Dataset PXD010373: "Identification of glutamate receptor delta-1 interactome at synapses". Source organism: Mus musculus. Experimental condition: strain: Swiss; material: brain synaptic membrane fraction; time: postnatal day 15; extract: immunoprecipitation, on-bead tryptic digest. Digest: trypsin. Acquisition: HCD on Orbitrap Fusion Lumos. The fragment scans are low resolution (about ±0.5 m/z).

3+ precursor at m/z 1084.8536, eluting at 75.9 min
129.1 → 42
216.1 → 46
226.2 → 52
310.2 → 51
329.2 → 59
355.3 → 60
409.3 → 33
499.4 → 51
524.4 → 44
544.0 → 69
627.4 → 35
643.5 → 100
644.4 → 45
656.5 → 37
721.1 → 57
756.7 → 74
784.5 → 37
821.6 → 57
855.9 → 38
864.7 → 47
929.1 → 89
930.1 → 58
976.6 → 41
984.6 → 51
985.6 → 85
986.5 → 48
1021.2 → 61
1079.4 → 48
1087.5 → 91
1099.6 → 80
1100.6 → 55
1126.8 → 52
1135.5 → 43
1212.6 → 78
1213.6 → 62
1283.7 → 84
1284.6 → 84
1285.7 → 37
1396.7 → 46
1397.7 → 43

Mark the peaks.
129.1 a1 or y1-H2O, 310.2 y2, 329.2 b3, 409.3 y3, 499.4 b5, 524.4 y4, 544.0 b10 2+, 627.4 b6, 656.5 b12 2+, 721.1 b13 2+, 756.7 b14 2+, 784.5 y6, 864.7 b16 2+, 929.1 b17 2+, 984.6 y8, 985.6 b18 2+, 1021.2 b19 2+, 1099.6 y9, 1100.6 y9 M+1, 1212.6 y10, 1213.6 y10 M+1, 1283.7 y11, 1284.6 y11 M+1, 1396.7 y12, 1397.7 y12 M+1

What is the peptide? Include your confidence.
- RGDGLKTENDPQEAESELALDAEFLDVYK (very high)

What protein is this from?
Rab-like protein 6 (Rabl6, Q5U3K5), residues 110 to 138.

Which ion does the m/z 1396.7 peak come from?
m/z 1396.7: y12, the last 12 residues (LALDAEFLDVYK), charge 1+.

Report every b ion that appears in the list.
b3, b5, b6, b10, b12, b13, b14, b16, b17, b18 and b19.

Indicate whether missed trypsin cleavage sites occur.
The chain stayed uncut after R1 and K6, which makes 2.